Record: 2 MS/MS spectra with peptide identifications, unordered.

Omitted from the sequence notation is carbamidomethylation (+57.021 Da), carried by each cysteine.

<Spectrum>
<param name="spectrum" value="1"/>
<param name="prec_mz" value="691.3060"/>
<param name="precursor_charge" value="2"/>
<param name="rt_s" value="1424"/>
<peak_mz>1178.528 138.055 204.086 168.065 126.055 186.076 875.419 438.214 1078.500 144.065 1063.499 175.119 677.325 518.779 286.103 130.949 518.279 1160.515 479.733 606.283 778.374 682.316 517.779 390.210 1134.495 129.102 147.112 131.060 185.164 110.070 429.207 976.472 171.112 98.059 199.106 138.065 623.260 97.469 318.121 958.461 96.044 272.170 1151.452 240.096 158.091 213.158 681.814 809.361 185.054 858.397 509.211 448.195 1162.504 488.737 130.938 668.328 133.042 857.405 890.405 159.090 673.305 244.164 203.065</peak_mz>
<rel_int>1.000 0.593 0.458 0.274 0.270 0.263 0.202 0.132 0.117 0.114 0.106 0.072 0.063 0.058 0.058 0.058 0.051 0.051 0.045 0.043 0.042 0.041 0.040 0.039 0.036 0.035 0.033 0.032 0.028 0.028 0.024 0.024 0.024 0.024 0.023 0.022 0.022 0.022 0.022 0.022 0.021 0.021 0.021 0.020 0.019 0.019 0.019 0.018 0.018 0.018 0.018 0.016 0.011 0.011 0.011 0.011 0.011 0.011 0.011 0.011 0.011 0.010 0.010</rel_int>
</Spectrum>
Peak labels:
ox HexNAc fragment	138.055
ox HexNAc fragment	144.065
y1-NH3	158.091
ox HexNAc-2H2O	168.065
TP-CO internal	171.112
y1	175.119
b2-H2O	185.054
ox HexNAc-H2O	186.076
TP internal	199.106
b2	203.065
ox HexNAc	204.086
b3-H2O	286.103
y3	390.210
y8-H2O++	429.207
y8++	438.214
y9-H2O++	479.733
y9++	488.737
y5	606.283
y6	677.325
y7	778.374
y8-H2O	857.405
y8-NH3	858.397
y8	875.419
y9-H2O	958.461
y9	976.472
y10	1063.499
Y0	1178.528
Proposed peptide: DSTPTASESQR + O-linked sugar of composition HexNAc1 (+203.079 Da) (site open) - fairly confident
Measured neutral mass: 1380.597 Da

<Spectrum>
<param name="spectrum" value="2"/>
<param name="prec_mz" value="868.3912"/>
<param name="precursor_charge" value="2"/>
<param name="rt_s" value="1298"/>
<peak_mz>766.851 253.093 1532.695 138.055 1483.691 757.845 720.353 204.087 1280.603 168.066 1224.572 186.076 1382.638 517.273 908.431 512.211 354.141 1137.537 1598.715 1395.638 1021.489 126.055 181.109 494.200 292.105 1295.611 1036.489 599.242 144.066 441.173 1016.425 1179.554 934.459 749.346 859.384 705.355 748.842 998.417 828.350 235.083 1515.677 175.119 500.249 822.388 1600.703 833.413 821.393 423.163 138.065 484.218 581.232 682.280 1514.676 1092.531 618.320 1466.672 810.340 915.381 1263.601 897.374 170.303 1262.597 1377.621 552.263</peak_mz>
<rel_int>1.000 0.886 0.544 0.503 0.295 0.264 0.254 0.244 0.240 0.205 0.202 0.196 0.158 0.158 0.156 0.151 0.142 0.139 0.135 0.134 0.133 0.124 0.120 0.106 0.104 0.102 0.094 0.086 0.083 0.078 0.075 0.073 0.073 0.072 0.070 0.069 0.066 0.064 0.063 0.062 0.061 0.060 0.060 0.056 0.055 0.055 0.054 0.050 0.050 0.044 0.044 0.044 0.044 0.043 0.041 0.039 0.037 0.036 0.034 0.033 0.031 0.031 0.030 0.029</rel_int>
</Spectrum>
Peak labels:
ox HexNAc fragment	138.055
ox HexNAc fragment	144.066
ox HexNAc-2H2O	168.066
y1	175.119
ox HexNAc-H2O	186.076
ox HexNAc	204.087
b2-H2O	235.083
b2	253.093
b3	354.141
b4-H2O	423.163
b4	441.173
a5	484.218
b5-H2O	494.200
y5-NH3	500.249
b5	512.211
y5	517.273
b6-H2O	581.232
b6	599.242
y6	618.320
b7-H2O	682.280
y7	705.355
Y0++	766.851
b8-H2O	810.340
b8	828.350
y8	833.413
b9-H2O	897.374
b9	915.381
y9	934.459
b10-H2O	998.417
b10	1016.425
y10	1021.489
y11	1092.531
y12	1179.554
y13-H2O	1262.597
y13-H2O iso1	1263.601
y13	1280.603
y14-H2O	1377.621
y14	1395.638
Y0	1532.695
Proposed peptide: HDTSASTQSTPASSR with O-linked sugar of composition HexNAc1 (+203.079 Da); the site is not settled - fairly confident
Measured neutral mass: 1734.768 Da

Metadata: This one is from Mus musculus. Recorded for this sample: genotype: wild type. The enzyme used for digestion was trypsin. Acquisition details: instrument Q Exactive Plus, fragmentation HCD.